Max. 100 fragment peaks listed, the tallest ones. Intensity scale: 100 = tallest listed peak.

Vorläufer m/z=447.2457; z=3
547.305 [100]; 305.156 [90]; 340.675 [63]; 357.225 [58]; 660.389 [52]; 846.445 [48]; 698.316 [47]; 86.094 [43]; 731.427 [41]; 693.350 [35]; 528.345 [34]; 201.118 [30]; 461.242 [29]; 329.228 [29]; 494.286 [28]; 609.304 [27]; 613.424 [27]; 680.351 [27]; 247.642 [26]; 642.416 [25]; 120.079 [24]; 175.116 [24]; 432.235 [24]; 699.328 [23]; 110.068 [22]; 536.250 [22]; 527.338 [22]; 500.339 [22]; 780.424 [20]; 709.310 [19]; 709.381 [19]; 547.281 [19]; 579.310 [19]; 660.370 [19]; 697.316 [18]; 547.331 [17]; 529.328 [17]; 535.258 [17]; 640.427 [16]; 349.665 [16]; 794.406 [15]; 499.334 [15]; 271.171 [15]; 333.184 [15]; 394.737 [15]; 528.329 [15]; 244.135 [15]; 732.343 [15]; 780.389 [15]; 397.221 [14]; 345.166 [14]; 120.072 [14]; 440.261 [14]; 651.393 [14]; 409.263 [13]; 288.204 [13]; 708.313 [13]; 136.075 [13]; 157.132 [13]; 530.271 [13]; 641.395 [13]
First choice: RSLHDALC[+57.0215]VIR
Est. probability: 50%
Competing matches: RSIHDALC[+57.0215]VIR (prob. 50%)
These differ only by I and L, which have the same mass.
Precursor neutral mass: 1338.715 Da
Peak assignments (first sequence):
| m/z | ion |
|---|---|
| 547.305 | y4 |
| 305.156 | b5^2 |
| 340.675 | b6^2 |
| 357.225 | b3 |
| 660.389 | y5 |
| 846.445 | y7 |
| 86.094 | imm L/I |
| 731.427 | y6 |
| 329.228 | a3 |
| 494.286 | b4 |
| 609.304 | b5 |
| 680.351 | b6 |
| 247.642 | b4^2 |
| 175.116 | y1 |
| 397.221 | b7^2 |
| 288.204 | y2 |
| 530.271 | y4-17 |

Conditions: The biological material was derived from Homo sapiens. Conditions of this sample: material: induced pluripotent stem cells; strain: 32R1-P32. Proteins were subjected to digestion with trypsin. The peptides were measured on TripleTOF 5600.